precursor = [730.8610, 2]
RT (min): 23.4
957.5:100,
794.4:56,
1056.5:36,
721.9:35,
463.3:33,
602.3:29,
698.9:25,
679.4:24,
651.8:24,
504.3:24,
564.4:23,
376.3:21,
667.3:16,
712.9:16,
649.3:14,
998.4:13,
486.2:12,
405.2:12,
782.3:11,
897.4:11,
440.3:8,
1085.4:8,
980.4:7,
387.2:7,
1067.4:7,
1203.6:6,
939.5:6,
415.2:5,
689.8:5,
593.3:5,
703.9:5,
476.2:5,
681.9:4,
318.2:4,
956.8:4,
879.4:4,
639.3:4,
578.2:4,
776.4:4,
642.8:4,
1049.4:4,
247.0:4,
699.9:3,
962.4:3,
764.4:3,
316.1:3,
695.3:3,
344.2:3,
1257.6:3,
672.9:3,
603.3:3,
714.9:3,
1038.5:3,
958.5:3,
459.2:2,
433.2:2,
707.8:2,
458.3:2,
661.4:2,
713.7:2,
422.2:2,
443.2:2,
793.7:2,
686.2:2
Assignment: ASVM[Oxidation]VYDDTSK[TMT6plex] - 0.99
Chemical formula: C59[13C]4H102N13[15N]O23S
Monoisotopic mass: 1459.7068 Da
Matched intensity: 80%
Taxon: Homo sapiens
Neutral mass: 1459.707 Da
Residues the ladder does not order: none
Marked peaks: y1 = 376.3, b4-H2O = 387.2, b4 = 405.2, y2 = 463.3, a5 = 476.2, b5-H2O = 486.2, b5 = 504.3, y3 = 564.4, y8²⁺ = 602.3, a6 = 639.3, b6-H2O = 649.3, y9²⁺ = 651.8, y4-H2O = 661.4, b6 = 667.3, y4 = 679.4, y10²⁺ = 695.3, precursor-H2O²⁺ = 721.9, b7-H2O = 764.4, y5-H2O = 776.4, b7 = 782.3, y5 = 794.4, b8-H2O = 879.4, b8 = 897.4, y6-H2O = 939.5, y6 = 957.5, y6+i = 958.5, b9-H2O = 980.4, b9 = 998.4, y7-H2O = 1038.5, y7 = 1056.5, b10-H2O = 1067.4, b10 = 1085.4, y8 = 1203.6

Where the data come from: In terms of species, the sample is from Homo sapiens. The study develops small-molecule molecular glues that reprogram the CRL4-CRBN E3 ligase to degrade the Treg transcription factor Helios. Global proteomics in Jurkat cells treated with DMSO (triplicate) or 1 µM of compound ALV1 or ALV2 for 4 hours assesses degradation selectivity, with all conditions multiplexed in one TMT 11-plex pool analysed as 24 fractions. Conditions of this sample: run type: fraction series; strain: Jurkat; material: cells; health: T-cell acute lymphoblastic leukemia cell line; time: 4 hours; tmt channels: vehicle (DMSO) x3, ALV1 1 µM, ALV2 1 µM; fraction: 4. Enzymatic digestion was performed using trypsin. The spectra come from Orbitrap Fusion Lumos, and fragmentation was by CID. The fragment scans are low resolution (about ±0.5 m/z).